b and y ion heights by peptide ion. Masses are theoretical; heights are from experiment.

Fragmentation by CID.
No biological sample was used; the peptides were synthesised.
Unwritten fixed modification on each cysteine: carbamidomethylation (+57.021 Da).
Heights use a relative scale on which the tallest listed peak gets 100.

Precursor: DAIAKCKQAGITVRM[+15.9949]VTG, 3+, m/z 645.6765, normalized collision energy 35
187.071  4 <b2> | 250.147  1 <b5++> | 276.155  2 <y3> | 290.150  1 <y5++> | 300.155  19 <b3> | 330.163  3 <b6++> | 371.193  13 <b4> | 390.208  4 <y7++> | 394.210  3 <b7++> | 423.191  3 <y4> |
458.239  10 <b8++> | 475.260  4 <y9++> | 493.758  15 <b9++> | 499.287  10 <b5> | 522.269  11 <b10++> | 578.811  29 <b11++> | 579.292  38 <y5> | 629.335  22 <b12++> | 659.318  11 <b6> | 678.360  22 <y6> |
718.871  22 <y13++> | 756.919  6 <b14++> | 779.408  62 <y7> | 782.919  27 <y14++> | 787.413  31 <b7> | 818.437  73 <y15++> | 830.437  21 <b15++> | 874.979  15 <y16++> | 879.971  100 <b16++> | 892.492  13 <y8> |
910.498  3 <y17++> | 915.472  5 <b8> | 930.495  5 <b17++> | 949.514  27 <y9> | 986.509  5 <b9> | 1020.551  27 <y10> | 1043.530  2 <b10> | 1148.609  1 <y11> | 1156.614  1 <b11> | 1257.662  1 <b12> |
1276.704  1 <y12> | 1356.730  1 <b13> | 1436.735  1 <y13>

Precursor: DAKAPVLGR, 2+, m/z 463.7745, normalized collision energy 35
175.119  1 <y1> | 187.071  1 <b2> | 232.140  2 <y2> | 242.132  1 <b5++> | 271.176  3 <y5++> | 306.695  1 <y6++> | 315.166  10 <b3> | 345.224  1 <y3> | 348.208  1 <b7++> | 370.742  41 <y7++> |
376.719  1 <b8++> | 386.203  46 <b4> | 406.261  68 <y8++> | 444.293  1 <y4> | 483.256  1 <b5> | 541.346  100 <y5> | 582.325  1 <b6> | 612.383  60 <y6> | 695.409  1 <b7> | 740.478  2 <y7> |
752.430  1 <b8> | 811.515  1 <y8>

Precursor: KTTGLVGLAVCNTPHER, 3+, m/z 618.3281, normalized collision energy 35
175.119  2 <y1> | 221.114  2 <y3++> | 230.150  4 <b2> | 251.155  3 <b5++> | 304.162  3 <y2> | 320.164  1 <y5++> | 329.200  4 <b7++> | 331.198  2 <b3> | 377.186  8 <y6++> | 385.742  4 <b8++> |
388.219  3 <b4> | 421.261  5 <b9++> | 441.220  12 <y3> | 457.201  16 <y7++> | 501.303  15 <b5> | 506.735  24 <y8++> | 538.273  44 <y4> | 542.254  9 <y9++> | 600.372  100 <b6> | 607.832  8 <b12++> |
627.306  7 <y11++> | 639.321  10 <y5> | 657.393  6 <b7> | 658.356  13 <b13++> | 676.841  12 <y12++> | 733.383  3 <y13++> | 753.364  23 <y6> | 761.893  10 <y14++> | 770.477  14 <b8> | 775.411  8 <b15++> |
812.417  29 <y15++> | 839.933  9 <b16++> | 841.514  28 <b9> | 862.941  33 <y16++> | 913.394  19 <y7> | 940.583  17 <b10> | 1012.463  7 <y8> | 1083.500  5 <y9> | 1196.584  1 <y10> | 1214.656  1 <b12> |
1253.606  1 <y11> | 1522.779  1 <y14>

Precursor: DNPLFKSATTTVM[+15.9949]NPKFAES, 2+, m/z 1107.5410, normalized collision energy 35
327.130  2 <b3> | 440.214  6 <b4> | 453.198  1 <y4> | 538.275  1 <b10++> | 570.274  6 <y10++> | 581.293  2 <y5> | 587.282  8 <b5> | 638.333  1 <b12++> | 671.321  1 <y12++> | 678.346  16 <y6> |
706.840  1 <y13++> | 715.377  3 <b6> | 792.389  8 <y7> | 802.409  6 <b7> | 814.403  3 <y15++> | 817.398  1 <b15++> | 873.446  7 <b8> | 881.446  2 <b16++> | 887.938  4 <y16++> | 939.424  10 <y8> |
944.480  3 <y17++> | 954.980  9 <b17++> | 974.494  7 <b9> | 990.498  5 <b18++> | 993.006  18 <y18++> | 1038.492  7 <y9> | 1050.027  59 <y19++> | 1055.020  19 <b19++> | 1075.542  100 <b10> | 1139.540  8 <y10> |
1176.589  4 <b11> | 1240.588  9 <y11> | 1275.658  5 <b12> | 1341.635  11 <y12> | 1412.673  8 <y13> | 1422.693  3 <b13> | 1499.705  22 <y14> | 1536.736  12 <b14> | 1627.800  8 <y15> | 1633.789  1 <b15> |
1761.884  1 <b16> | 1774.868  5 <y16> | 1887.952  1 <y17> | 1979.990  1 <b18>